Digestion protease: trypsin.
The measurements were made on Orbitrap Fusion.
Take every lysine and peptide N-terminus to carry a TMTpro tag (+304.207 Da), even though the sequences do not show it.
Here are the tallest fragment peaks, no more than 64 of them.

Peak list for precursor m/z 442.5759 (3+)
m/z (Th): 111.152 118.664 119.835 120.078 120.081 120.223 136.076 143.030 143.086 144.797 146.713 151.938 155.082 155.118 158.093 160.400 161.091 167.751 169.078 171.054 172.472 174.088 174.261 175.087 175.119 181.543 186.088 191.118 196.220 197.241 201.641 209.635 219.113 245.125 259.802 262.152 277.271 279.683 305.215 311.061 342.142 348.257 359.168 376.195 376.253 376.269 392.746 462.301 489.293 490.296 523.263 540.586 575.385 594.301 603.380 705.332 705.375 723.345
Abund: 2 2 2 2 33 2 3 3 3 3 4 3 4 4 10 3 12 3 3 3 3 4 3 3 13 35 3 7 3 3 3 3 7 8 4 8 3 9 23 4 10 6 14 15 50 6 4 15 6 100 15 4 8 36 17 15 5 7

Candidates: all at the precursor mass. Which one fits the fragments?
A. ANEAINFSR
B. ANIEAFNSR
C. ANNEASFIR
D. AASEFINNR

B: ANIEAFNSR.

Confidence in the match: high, 99%
What each peak is: imm(F) (120.081) | y1-NH3+ (158.093) | y1+ (175.119) | internal AF-CO (191.118) | internal AF (219.113) | y2-NH3+ (245.125) | y2+ (262.152) | cleaved tag (305.215) | a1+ (348.257) | y3-NH3+ (359.168) | y3+ (376.195) | b1+ (376.253) | a2+ (462.301) | b2+ (490.296) | y4+ (523.263) | a3+ (575.385) | y5+ (594.301) | b3+ (603.380) | y6-H2O+ (705.332) | y6+ (723.345)